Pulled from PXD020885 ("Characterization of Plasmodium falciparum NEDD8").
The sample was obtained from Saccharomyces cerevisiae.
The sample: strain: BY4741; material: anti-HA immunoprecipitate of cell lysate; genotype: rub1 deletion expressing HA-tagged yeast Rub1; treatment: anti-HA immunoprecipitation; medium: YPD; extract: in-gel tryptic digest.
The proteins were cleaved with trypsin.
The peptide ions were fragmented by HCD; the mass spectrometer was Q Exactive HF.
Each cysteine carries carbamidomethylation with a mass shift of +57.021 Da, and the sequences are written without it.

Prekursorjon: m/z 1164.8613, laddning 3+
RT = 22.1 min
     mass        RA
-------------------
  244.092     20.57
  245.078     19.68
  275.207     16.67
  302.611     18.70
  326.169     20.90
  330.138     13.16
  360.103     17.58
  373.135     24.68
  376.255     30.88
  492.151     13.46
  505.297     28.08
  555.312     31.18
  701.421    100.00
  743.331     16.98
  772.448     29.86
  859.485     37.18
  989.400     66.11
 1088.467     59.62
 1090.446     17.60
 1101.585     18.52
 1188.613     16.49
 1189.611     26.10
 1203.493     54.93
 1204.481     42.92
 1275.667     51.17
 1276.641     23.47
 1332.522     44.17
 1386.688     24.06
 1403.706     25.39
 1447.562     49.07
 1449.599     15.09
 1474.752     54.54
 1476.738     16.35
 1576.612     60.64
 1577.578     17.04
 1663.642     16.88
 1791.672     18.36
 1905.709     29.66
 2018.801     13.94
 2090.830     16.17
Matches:
  [+42.0106]-SNEVDRMDVDEDESQNIAQSSNQSAPVETKK - 0.99
Calculated monoisotopic mass: 3491.5594 Da
Error: +0.8 ppm
Share of listed intensity explained: 83%
Observed mass: 3491.562 Da
Fragment assignments: 701.42 y6, 989.40 b8, 1576.61 b13, 1088.47 b9, 1203.49 b10, 1474.75 y14, 1275.67 y12, 1447.56 b12, 1332.52 b11, 859.49 y8, 555.31 internal PVETK, 376.26 y3, 772.45 y7, 1905.71 b16, 505.30 y4, 1403.71 y13, 373.14 b3, 1386.69 y13-NH3, 326.17 internal PVE, 244.09 b2, 245.08 internal DE, 1101.59 y10, 1791.67 b15, 360.10 internal DED, 743.33 b6, 1663.64 b14, 275.21 y2, 1188.61 y11, 2018.80 b17, 330.14 internal SQN